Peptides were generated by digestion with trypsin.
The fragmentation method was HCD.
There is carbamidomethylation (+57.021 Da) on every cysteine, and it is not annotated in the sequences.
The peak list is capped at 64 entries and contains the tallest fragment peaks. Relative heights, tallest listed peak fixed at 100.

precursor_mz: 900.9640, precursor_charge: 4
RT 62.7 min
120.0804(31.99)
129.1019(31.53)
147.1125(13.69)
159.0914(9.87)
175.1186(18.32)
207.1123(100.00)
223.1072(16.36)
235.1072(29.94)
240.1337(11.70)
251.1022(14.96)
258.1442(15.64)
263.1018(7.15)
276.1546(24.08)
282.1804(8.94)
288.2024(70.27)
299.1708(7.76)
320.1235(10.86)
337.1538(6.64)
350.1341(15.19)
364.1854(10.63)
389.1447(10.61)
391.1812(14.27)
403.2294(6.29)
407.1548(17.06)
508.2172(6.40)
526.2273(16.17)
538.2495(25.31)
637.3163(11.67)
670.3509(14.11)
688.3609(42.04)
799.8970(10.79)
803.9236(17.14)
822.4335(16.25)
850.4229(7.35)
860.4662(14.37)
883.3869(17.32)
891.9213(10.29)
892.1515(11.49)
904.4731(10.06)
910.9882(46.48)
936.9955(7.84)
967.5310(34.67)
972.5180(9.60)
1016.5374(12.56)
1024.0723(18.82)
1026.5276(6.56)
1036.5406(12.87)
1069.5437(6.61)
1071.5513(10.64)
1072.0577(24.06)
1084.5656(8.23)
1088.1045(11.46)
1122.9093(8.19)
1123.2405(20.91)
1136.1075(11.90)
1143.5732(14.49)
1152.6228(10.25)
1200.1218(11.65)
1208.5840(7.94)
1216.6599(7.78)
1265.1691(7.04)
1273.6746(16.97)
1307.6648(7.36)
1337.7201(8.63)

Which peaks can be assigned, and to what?
imm F = 120.0804; y1-18 = 129.1019; y1 = 147.1125; a2 = 207.1123; b2 = 235.1072; y2-18 = 258.1442; internal-FD = 263.1018; y2 = 276.1546; internal-FDG = 320.1235; b3 = 350.1341; b4-18 = 389.1447; y3 = 391.1812; b4 = 407.1548; y4 = 538.2495; y5 = 637.3163; y14^2 = 803.9236; y7 = 822.4335; y15^2 = 860.4662; y23^3 = 892.1515; y16^2 = 910.9882; y17^2 = 967.5310; y27^3 = 1016.5374; y18^2 = 1024.0723; y29^3 = 1084.5656; y19^2 = 1088.1045; y30^3 = 1122.9093; y30^3 M+1 = 1123.2405; y20^2 = 1152.6228; y21^2 = 1216.6599; y22-17^2 = 1265.1691; y22^2 = 1273.6746; y23^2 = 1337.7201

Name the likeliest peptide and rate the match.
SFDGFSSAQKNQEQLLTLASILREDGKVFDEK [0.99]

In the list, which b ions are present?
b2, b3 and b4.

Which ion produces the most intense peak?
The ion observed at m/z 207.1123 is a2. It represents the first 2 residues (SF), charge 1+, minus CO.

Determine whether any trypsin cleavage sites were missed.
After K10, R23 and K27; 3 in total.